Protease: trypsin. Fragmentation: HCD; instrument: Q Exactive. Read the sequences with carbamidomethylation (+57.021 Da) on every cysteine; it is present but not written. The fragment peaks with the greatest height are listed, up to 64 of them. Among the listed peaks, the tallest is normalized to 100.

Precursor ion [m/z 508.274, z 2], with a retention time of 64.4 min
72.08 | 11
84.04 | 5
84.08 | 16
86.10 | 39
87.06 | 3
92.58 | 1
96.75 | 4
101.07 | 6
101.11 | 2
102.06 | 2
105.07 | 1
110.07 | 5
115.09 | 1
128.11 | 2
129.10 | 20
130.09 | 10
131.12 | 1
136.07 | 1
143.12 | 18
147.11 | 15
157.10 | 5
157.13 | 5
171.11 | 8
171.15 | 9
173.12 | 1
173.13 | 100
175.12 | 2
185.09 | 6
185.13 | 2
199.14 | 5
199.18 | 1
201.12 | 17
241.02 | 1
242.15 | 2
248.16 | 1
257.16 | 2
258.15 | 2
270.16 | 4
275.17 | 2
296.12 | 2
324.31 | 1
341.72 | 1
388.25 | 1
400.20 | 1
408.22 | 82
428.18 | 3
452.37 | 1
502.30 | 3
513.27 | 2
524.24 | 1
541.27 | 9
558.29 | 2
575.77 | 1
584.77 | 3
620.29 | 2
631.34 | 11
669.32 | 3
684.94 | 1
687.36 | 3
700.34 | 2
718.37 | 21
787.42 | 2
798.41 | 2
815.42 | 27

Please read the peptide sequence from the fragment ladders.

For the precursor at m/z 508.274 in charge state 2+, the neutral mass is 1014.533 Da.

From a start of water plus a proton (19.018), the y ions read from the C-terminal end:
y1 147.11: +128.09 = K
y2 275.17: +128.06 = Q
y3 388.25: +113.08 = L/I
y4 502.30: +114.05 = N
y5 631.34: +129.04 = E
y6 718.37: +87.03 = S
y7 815.42: +97.05 = P
The whole peptide (MH+) lies 200.12 above the last y ion, matching maybe L/I + S, or T + V; order not shown

That gives [200.12]PSENLQK; these steps do not settle the rest. Mass does not tell L from I, so L stands for either.

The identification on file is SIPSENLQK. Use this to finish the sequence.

SI weighs 200.116, for the gap of 200.12.
The peptide's calculated mass is 1014.535 Da.

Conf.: 0.99
Matched peaks: 84.04 is immonium E-H2O, 84.08 is immonium K-NH3, 86.10 is immonium L/I, 87.06 is immonium N, 101.07 is immonium Q, 101.11 is immonium K, 102.06 is immonium E, 129.10 is y(1)-H2O, 130.09 is y(1)-NH3, 147.11 is y(1), 157.10 is int. PS-CO, 173.13 is a(2), 185.09 is int. PS, 201.12 is b(2), 242.15 is int. LQ, 257.16 is y(2)-H2O, 258.15 is y(2)-NH3, 275.17 is y(2), 388.25 is y(3), 408.22 is y(7)++, 428.18 is int. PSEN, 502.30 is y(4), 541.27 is int. PSENL, 631.34 is y(5), 669.32 is int. PSENLQ, 718.37 is y(6), 815.42 is y(7)